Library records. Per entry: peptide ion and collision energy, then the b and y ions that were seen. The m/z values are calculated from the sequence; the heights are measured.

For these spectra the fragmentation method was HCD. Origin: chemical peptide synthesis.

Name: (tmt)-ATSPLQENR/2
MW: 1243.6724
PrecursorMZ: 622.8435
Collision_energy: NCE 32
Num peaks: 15
175.119 41 y1
289.162 88 y2
301.207 38 b1
402.255 29 b2
418.204 5 y3
489.287 56 b3
546.263 4 y4
659.347 3 y5
699.424 75 b5
756.400 49 y6
827.482 57 b6
843.432 38 y7
944.480 75 y8
956.525 100 b7
1070.568 39 b8

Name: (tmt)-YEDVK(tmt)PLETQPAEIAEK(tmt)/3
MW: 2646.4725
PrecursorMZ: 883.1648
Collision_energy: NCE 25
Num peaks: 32
376.276 15 y1
393.234 4 b1
493.790 14 y7 2+
505.318 12 y2
522.276 6 b2
547.318 26 b5 2+
576.355 23 y3
637.303 35 b3
652.387 9 b7 2+
689.440 15 y4
716.908 28 b8 2+
736.371 5 b4
767.432 16 b9 2+
777.932 4 y12 2+
818.482 13 y5
831.461 100 b10 2+
889.519 5 y6
915.506 10 b12 2+
956.561 6 y13 2+
980.027 22 b13 2+
986.572 70 y7
1006.096 38 y14 2+
1036.569 18 b14 2+
1063.609 6 y15 2+
1072.088 10 b15 2+
1114.631 6 y8
1128.130 4 y16 2+
1136.609 9 b16 2+
1215.678 15 y9
1344.721 3 y10
1432.809 3 b8
1661.915 4 b10

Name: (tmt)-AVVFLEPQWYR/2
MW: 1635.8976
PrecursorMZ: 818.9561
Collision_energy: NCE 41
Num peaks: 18
175.119 43 y1
301.207 100 b1
338.182 9 y2
400.276 81 b2
499.344 68 b3
524.262 9 y3
646.413 62 b4
652.320 2 y4
749.373 76 y5
759.497 28 b5
878.416 5 y6
888.539 31 b6
985.592 1 b7
991.500 6 y7
1113.651 2 b8
1138.568 10 y8
1237.636 9 y9
1336.705 6 y10

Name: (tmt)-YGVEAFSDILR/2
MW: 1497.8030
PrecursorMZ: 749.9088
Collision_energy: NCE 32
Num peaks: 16
175.119 6 y1
288.203 1 y2
393.234 3 b1
401.287 10 y3
450.255 2 b2
549.323 2 b3
678.366 4 b4
749.403 13 b5
750.414 100 y6
821.452 3 y7
896.472 1 b6
950.494 2 y8
1098.531 11 b8
1106.584 5 y10
1211.615 2 b9
1324.699 2 b10

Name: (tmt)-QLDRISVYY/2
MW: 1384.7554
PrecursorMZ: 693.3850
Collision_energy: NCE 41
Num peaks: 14
182.081 17 y1
345.145 25 y2
358.229 72 b1
371.724 37 b4 2+
471.313 42 b2
471.782 30 b6 2+
521.316 14 b7 2+
586.340 100 b3
602.848 8 b8 2+
742.441 6 b4
800.430 56 y6
915.457 7 y7
942.557 11 b6
1028.541 11 y8

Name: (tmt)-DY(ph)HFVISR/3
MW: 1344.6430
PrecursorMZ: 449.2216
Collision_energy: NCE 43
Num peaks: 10
175.119 57 y1
262.151 30 y2
345.197 100 b1
363.147 48 b3 2+
375.235 61 y3
436.681 5 b4 2+
474.303 73 y4
588.227 46 b2
621.372 44 y5
725.286 30 b3